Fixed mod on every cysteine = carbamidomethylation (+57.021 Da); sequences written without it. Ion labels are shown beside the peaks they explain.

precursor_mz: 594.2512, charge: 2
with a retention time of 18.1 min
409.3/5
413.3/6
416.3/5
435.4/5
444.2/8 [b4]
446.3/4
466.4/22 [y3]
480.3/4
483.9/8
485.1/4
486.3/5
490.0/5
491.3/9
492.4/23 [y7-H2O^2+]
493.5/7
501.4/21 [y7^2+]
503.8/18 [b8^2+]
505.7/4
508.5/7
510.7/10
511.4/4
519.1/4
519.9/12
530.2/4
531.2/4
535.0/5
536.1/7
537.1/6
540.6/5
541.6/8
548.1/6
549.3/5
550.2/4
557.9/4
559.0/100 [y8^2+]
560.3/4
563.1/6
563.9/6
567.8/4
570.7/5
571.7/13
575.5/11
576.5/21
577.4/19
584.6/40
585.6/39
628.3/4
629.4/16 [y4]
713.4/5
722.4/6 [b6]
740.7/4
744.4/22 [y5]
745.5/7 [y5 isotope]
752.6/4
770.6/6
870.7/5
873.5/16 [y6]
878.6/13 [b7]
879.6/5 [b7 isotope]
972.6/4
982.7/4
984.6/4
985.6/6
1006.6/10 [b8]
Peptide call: ADQEDYRQY (99%)
Molecular formula: C50H70N14O20; Mass error: -1.0 ppm; Intensity explained: 43%; Bond coverage: 8 of 8; Species: Bacillus subtilis; Residues whose order the peaks leave open: none

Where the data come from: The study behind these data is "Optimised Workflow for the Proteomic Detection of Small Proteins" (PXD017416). Species of origin: Bacillus subtilis subsp. subtilis str. 168. Recorded for this sample: strain: 168 trp+; material: cells (intracellular proteins); extract: Lys-C digest; method: LTQ Orbitrap Elite, CID. Dissociation method: CID. Fragment tolerance: 0.5 m/z.